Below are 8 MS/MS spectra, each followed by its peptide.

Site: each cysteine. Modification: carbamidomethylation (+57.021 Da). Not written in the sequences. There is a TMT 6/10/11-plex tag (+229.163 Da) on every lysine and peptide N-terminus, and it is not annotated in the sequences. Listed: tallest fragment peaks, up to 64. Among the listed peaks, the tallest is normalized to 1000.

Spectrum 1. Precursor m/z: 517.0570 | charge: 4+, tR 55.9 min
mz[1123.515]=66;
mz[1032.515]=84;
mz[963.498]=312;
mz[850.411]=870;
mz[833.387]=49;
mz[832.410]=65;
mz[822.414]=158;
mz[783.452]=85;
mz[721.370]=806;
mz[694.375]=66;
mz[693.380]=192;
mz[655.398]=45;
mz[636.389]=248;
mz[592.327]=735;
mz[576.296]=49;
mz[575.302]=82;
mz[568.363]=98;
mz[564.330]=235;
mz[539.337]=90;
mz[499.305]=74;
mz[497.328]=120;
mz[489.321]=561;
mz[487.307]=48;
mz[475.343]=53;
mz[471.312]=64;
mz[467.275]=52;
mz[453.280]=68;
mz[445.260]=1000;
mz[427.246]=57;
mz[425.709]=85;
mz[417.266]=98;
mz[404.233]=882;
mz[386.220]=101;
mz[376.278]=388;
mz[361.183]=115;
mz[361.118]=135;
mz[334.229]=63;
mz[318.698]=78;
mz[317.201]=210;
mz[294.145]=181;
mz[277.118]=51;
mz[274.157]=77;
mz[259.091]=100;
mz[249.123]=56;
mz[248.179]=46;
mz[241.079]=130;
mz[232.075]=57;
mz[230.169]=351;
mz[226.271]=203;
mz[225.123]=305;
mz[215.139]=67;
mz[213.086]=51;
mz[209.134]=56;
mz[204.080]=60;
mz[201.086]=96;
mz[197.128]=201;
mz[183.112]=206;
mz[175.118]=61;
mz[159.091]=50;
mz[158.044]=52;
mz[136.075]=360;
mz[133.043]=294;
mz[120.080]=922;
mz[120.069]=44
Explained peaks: 136.075 [imm(Y)]; 230.169 [intact tag]; 318.698 [y3++]; 376.278 [y1+]; 497.328 [b3+]; 539.337 [y2+]; 568.363 [b4+]; 636.389 [y3+]; 655.398 [b5+]; 783.452 [b6+]
Potential peptides:
1) GPLASQISGLYLPYK (90%)
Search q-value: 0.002 | From protein: 5'-nucleotidase (NT5E, P21589) | Precursor neutral mass: 2064.199 Da

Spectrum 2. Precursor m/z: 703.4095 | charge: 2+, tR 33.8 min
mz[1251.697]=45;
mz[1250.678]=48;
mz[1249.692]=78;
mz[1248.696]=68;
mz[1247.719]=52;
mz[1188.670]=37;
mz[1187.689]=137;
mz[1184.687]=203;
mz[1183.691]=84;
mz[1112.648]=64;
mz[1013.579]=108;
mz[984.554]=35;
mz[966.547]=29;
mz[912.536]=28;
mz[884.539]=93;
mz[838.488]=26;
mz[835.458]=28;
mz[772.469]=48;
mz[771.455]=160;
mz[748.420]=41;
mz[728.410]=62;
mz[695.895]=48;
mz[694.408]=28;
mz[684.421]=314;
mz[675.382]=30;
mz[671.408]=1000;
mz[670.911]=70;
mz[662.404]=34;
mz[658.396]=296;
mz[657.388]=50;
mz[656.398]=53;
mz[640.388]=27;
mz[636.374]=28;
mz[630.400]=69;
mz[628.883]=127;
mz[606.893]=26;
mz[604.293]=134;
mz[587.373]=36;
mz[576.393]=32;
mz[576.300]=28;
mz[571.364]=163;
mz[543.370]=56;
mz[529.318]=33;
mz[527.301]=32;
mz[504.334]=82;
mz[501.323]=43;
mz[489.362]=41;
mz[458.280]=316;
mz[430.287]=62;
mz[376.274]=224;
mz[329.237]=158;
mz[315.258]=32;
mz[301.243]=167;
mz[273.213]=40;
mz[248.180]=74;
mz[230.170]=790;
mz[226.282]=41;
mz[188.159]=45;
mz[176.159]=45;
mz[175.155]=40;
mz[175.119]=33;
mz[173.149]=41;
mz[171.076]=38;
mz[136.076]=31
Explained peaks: 230.170 [intact tag]; 301.243 [a1+]; 329.237 [b1+]; 376.274 [y1+]; 430.287 [a2+]; 458.280 [b2+]; 504.334 [y2+]; 543.370 [a3+]; 571.364 [b3+]; 587.373 [y3-CH4SO+]; 630.400 [a4+]; 640.388 [b4-H2O+]; 658.396 [b4+]; 671.408 [precursor-CH4SO++]; 684.421 [y4-CH4SO+]; 694.408 [precursor-H2O++]; 748.420 [y4+]; 771.455 [y5-CH4SO+]; 835.458 [y5+]; 838.488 [b6-CH4SO+]; 884.539 [y6-CH4SO+]; 966.547 [b7-CH4SO+]; 1013.579 [y7-CH4SO+]
Potential peptides:
1) VELSPM(+15.99)QK (99%)
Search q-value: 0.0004 | Precursor neutral mass: 1404.804 Da

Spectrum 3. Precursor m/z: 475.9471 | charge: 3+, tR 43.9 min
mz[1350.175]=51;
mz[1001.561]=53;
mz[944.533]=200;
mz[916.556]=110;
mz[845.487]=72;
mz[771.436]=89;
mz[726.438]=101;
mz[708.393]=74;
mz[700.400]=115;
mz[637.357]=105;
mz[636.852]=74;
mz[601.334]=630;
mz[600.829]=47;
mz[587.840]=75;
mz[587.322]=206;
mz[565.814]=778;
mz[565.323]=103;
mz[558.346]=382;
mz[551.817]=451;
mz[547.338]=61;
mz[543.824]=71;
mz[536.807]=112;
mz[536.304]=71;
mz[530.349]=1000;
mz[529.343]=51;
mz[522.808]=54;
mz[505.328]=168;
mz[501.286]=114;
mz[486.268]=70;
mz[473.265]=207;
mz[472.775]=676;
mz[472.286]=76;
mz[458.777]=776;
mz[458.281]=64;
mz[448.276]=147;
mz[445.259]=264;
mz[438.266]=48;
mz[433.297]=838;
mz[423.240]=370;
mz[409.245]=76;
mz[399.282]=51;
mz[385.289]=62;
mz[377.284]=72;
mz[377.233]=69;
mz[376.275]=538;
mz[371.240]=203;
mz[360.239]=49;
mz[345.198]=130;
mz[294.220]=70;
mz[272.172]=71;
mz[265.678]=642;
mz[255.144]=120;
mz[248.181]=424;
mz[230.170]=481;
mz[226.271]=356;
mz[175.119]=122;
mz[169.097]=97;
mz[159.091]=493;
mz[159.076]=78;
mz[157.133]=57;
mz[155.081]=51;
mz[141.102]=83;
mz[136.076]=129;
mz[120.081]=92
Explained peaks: 175.119 [y1+]; 230.170 [intact tag]; 255.144 [y2-NH3+]; 272.172 [y2+]; 371.240 [y3+]; 445.259 [b3+]; 486.268 [y4+]; 530.349 [a4+]; 558.346 [b4+]; 700.400 [y6+]; 726.438 [b6+]; 771.436 [y7+]
Potential peptides:
1) GTGLPAITDVPR (90%)
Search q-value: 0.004 | From protein: Runt-related transcription factor 2 (RUNX2, Q13950) | Precursor neutral mass: 1424.819 Da

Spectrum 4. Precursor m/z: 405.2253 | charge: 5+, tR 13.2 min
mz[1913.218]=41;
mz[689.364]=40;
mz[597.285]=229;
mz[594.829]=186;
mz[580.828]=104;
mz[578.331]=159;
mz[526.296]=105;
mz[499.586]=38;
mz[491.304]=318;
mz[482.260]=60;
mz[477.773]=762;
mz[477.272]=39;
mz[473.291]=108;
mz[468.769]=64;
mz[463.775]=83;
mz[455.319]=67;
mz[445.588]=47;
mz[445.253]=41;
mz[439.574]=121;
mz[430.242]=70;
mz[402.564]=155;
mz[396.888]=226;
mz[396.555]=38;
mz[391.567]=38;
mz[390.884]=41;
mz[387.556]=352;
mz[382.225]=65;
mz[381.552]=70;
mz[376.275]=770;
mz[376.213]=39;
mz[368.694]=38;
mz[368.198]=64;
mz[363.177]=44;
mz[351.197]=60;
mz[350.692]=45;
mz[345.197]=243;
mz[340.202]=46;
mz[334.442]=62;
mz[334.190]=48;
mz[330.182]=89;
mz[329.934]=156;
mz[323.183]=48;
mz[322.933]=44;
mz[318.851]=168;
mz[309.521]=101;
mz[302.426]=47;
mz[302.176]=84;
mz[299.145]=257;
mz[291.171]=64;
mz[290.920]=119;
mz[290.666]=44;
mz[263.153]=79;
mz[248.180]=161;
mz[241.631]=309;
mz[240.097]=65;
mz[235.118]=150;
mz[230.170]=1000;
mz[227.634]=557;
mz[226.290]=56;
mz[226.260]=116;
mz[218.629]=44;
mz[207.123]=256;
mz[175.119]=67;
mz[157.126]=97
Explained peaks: 207.123 [internal PH-CO]; 230.170 [intact tag]; 235.118 [internal PH]; 241.631 [b2++]; 299.145 [b3++]; 318.851 [b4+++]; 345.197 [b1+]; 363.177 [internal PHQ]; 376.275 [y1+]; 396.888 [b6+++]; 439.574 [b7+++]; 455.319 [internal KP]; 468.769 [b4-H2O++]; 473.291 [y2-H2O+]; 477.773 [b4++]; 482.260 [b2+]; 491.304 [y2+]; 526.296 [b5++]; 578.331 [y3+]; 594.829 [b6++]; 597.285 [b3+]; 689.364 [y4-NH3+]
Potential peptides:
1) DHDKPHQQSDK (99%)
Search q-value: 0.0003 | From protein: Zinc finger CCCH domain-containing protein 4 (ZC3H4, Q9UPT8) | Precursor neutral mass: 2021.090 Da

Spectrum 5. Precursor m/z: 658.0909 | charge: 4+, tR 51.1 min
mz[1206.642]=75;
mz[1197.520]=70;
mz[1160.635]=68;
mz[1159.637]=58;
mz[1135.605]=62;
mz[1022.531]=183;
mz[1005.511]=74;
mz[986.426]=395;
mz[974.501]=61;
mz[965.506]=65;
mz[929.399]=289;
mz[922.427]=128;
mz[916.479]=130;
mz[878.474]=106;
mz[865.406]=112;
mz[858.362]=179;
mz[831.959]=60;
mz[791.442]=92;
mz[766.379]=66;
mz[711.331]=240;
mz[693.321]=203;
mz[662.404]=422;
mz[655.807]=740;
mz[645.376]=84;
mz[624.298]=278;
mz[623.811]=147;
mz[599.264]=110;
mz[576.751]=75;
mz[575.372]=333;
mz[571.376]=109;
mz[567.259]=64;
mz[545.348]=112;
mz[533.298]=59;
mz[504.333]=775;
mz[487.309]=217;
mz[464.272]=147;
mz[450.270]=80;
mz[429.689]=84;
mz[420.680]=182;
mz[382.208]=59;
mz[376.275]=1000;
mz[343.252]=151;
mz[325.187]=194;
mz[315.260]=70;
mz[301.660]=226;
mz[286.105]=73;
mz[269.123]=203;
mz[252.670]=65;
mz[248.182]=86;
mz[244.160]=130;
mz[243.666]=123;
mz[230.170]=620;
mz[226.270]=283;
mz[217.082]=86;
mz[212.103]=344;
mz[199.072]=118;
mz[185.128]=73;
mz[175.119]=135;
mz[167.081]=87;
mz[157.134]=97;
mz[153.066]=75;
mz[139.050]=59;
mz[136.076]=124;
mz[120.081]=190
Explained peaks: 120.081 [imm(F)]; 157.134 [internal IA-CO]; 185.128 [internal IA]; 199.072 [internal SE-H2O]; 212.103 [internal PN]; 217.082 [internal SE]; 230.170 [intact tag]; 244.160 [y2-NH3++]; 252.670 [y2++]; 269.123 [internal GPN]; 325.187 [internal PNL]; 376.275 [y1+]; 382.208 [internal GPNL]; 464.272 [b2+]; 487.309 [y2-NH3+]; 504.333 [y2+]; 575.372 [y3+]; 624.298 [b3+]; 645.376 [y4-NH3+]; 662.404 [y4+]; 693.321 [b4-H2O+]; 711.331 [b4+]; 791.442 [y5+]; 858.362 [b5+]; 865.406 [b6-CH4SO+]; 878.474 [y6+]; 922.427 [b7-CH4SO+]; 929.399 [b6+]; 965.506 [y7+]; 986.426 [b7+]; 1005.511 [y8-NH3+]; 1022.531 [y8+]; 1135.605 [y9+]; 1197.520 [b9+]; 1206.642 [y10+]
Potential peptides:
1) SFCSM(+15.99)AGPNLIAIGSSESAQK (99%)
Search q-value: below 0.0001 | From protein: N(G),N(G)-dimethylarginine dimethylaminohydrolase 1 (DDAH1, O94760) | Precursor neutral mass: 2628.334 Da

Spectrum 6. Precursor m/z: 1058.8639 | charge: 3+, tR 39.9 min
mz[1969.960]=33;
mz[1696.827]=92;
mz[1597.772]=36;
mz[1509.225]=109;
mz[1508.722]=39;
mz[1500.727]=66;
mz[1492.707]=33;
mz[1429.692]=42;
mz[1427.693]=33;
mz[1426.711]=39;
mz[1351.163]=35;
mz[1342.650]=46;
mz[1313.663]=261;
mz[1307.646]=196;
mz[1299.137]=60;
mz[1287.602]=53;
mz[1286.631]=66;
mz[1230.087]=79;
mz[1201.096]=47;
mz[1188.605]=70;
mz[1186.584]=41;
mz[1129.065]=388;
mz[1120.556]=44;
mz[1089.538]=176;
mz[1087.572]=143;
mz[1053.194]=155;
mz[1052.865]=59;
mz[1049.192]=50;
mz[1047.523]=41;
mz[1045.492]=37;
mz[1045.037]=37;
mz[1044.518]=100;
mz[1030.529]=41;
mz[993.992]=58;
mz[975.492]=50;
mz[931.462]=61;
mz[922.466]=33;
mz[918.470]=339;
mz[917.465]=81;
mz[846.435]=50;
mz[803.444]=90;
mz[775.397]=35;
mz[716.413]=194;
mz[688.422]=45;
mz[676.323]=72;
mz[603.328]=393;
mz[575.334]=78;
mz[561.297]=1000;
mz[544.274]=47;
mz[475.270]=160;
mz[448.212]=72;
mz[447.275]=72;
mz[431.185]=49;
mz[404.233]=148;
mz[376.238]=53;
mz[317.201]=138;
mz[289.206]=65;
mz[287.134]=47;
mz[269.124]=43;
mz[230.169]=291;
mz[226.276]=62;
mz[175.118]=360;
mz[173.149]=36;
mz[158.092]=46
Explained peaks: 158.092 [y1-NH3+]; 175.118 [y1+]; 230.169 [intact tag]; 287.134 [y2-NH3+]; 289.206 [a1+]; 317.201 [b1+]; 376.238 [a2+]; 404.233 [b2+]; 431.185 [y4-NH3+]; 447.275 [a3+]; 448.212 [y4+]; 475.270 [b3+]; 544.274 [y5-NH3+]; 561.297 [y5+]; 575.334 [a4+]; 603.328 [b4+]; 676.323 [y6+]; 688.422 [a5+]; 716.413 [b5+]; 775.397 [y7+]; 803.444 [b6+]; 846.435 [y8+]; 917.465 [y9+]; 918.470 [b7+]; 931.462 [b18++]; 975.492 [b8+]; 993.992 [y21++]; 1044.518 [b20++]; 1052.865 [precursor-H2O+++]; 1053.194 [precursor-NH3+++]; 1087.572 [y11+]; 1089.538 [b9+]; 1120.556 [b22-H2O++]; 1129.065 [y24++]; 1188.605 [b10+]; 1230.087 [y26++]; 1286.631 [y27++]; 1299.137 [b26-NH3++]; 1307.646 [b26++]; 1313.663 [y13+]; 1427.693 [b29-NH3++]; 1429.692 [y30++]; 1500.727 [b30++]; 1969.960 [y21-NH3+]
Potential peptides:
1) SSAQLSDGNVGSGATGSRPEGLAAVDIGSER (99%)
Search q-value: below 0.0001 | From protein: Zinc finger protein 185 (ZNF185, O15231) | Precursor neutral mass: 3173.570 Da

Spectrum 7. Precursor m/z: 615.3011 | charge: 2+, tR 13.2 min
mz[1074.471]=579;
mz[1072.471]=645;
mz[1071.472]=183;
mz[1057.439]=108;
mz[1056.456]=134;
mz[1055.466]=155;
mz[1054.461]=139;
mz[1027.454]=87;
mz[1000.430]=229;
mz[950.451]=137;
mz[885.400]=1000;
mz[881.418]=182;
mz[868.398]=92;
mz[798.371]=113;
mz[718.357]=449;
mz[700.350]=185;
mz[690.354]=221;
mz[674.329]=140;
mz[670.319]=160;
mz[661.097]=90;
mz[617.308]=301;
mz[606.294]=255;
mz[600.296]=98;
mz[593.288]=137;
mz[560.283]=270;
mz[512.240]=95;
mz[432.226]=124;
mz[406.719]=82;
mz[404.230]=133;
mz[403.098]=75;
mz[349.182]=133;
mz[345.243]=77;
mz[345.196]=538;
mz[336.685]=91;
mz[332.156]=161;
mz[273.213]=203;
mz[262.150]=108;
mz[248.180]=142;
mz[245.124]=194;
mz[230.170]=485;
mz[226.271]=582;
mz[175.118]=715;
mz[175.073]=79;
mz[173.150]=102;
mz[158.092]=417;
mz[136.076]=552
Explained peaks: 136.076 [imm(Y)]; 158.092 [y1-NH3+]; 175.118 [y1+]; 230.170 [intact tag]; 245.124 [y2-NH3+]; 262.150 [y2+]; 332.156 [y3-NH3+]; 345.196 [b1+]; 349.182 [y3+]; 404.230 [a2+]; 432.226 [b2+]; 512.240 [y4+]; 560.283 [b3+]; 606.294 [precursor-H2O++]; 617.308 [b4+]; 670.319 [y6+]; 700.350 [b5-H2O+]; 718.357 [b5+]; 798.371 [y7+]; 881.418 [b6+]; 885.400 [y8+]; 950.451 [b7-H2O+]; 1055.466 [b8+]
Potential peptides:
1) DSQGTYSSR (99%)
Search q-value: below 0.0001 | From protein: 182 kDa tankyrase-1-binding protein (TNKS1BP1, Q9C0C2) | Precursor neutral mass: 1228.588 Da

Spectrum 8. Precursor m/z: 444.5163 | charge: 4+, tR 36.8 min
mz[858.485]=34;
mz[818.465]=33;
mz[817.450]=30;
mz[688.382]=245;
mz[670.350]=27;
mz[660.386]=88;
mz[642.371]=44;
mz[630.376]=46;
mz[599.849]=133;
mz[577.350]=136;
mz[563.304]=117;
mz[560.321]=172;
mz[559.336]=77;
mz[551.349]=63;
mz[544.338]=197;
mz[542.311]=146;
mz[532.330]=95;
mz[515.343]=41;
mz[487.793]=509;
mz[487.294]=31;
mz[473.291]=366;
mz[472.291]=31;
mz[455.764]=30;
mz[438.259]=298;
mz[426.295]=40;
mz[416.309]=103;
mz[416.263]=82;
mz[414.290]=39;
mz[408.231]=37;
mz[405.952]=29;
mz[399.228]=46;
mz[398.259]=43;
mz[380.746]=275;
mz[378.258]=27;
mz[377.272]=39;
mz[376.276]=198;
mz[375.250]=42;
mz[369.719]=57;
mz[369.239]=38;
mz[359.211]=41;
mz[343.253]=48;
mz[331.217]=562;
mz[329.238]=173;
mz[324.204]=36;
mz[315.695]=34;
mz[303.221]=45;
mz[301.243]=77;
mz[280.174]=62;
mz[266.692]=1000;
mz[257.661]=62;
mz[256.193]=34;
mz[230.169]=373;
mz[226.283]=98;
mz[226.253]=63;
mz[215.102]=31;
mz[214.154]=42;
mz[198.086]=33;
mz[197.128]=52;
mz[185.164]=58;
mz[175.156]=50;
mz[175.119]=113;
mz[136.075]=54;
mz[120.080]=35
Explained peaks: 175.119 [y1+]; 215.102 [internal VD]; 230.169 [intact tag]; 266.692 [y2++]; 301.243 [a1+]; 315.695 [y3-NH3++]; 324.204 [y3++]; 329.238 [b1+]; 380.746 [y4++]; 398.259 [b2-H2O+]; 438.259 [y5++]; 473.291 [b3+]; 487.793 [y6++]; 515.343 [y2-NH3+]; 532.330 [a4+]; 542.311 [b4-H2O+]; 544.338 [y7++]; 560.321 [b4+]; 599.849 [y8-NH3++]; 630.376 [y3-NH3+]; 660.386 [a5+]; 688.382 [b5+]; 858.485 [y5-NH3+]
Potential peptides:
1) VSGSQIVDIDKR (99%)
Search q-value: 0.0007 | From protein: Gamma-aminobutyric acid receptor-associated protein-like 2 (GABARAPL2, P60520) | Precursor neutral mass: 1774.036 Da

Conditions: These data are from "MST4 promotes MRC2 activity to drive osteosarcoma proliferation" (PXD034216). Species: Homo sapiens. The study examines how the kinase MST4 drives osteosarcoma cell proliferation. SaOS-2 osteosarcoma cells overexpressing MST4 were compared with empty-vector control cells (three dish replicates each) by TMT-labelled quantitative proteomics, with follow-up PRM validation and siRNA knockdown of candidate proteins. Conditions of this sample: strain: SaOS-2; material: osteosarcoma cells; tmt mix: MST4 overexpression and empty vector control, three replicates each. Digestion enzyme: trypsin. MS instrument: Orbitrap Fusion | fragmentation: HCD.